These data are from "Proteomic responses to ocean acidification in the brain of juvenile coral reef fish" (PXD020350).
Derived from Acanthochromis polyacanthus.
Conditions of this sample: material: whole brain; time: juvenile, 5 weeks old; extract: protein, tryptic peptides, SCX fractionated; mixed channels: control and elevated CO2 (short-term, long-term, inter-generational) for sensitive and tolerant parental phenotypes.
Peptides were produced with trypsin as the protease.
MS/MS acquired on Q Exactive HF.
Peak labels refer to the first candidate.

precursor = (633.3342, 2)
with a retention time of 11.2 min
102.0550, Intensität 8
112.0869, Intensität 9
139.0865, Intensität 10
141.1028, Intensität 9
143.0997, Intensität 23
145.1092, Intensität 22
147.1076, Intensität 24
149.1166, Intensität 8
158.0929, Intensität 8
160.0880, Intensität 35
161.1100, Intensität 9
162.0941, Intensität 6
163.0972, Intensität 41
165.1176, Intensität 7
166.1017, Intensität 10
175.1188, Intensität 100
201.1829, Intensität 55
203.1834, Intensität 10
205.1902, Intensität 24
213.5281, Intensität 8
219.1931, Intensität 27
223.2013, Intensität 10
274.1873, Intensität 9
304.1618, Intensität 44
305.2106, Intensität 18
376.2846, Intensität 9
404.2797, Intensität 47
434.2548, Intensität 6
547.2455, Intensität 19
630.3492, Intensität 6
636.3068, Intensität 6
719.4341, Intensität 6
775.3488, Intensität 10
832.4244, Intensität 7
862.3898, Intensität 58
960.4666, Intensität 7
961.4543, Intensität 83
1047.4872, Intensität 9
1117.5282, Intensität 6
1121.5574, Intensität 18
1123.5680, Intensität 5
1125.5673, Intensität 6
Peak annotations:
175.12 → y1
304.16 → y2
547.25 → y5
775.35 → y7
862.39 → y8
404.28 → b1
158.09 → y1-NH3
376.28 → a1
102.06 → imm. E
112.09 → imm. R-NH3
305.21 → cleaved tag
What it could be:
#1 (+304.21)-VSVEGGEER | confident
Formula: C45[13C]7H88N15[15N]O20
Calculated mass: 1264.6566 Da
Bonds covered: 5 of 8
Measured neutral mass: 1264.654 Da
Order not shown by the fragments: V3-E4, G5-E7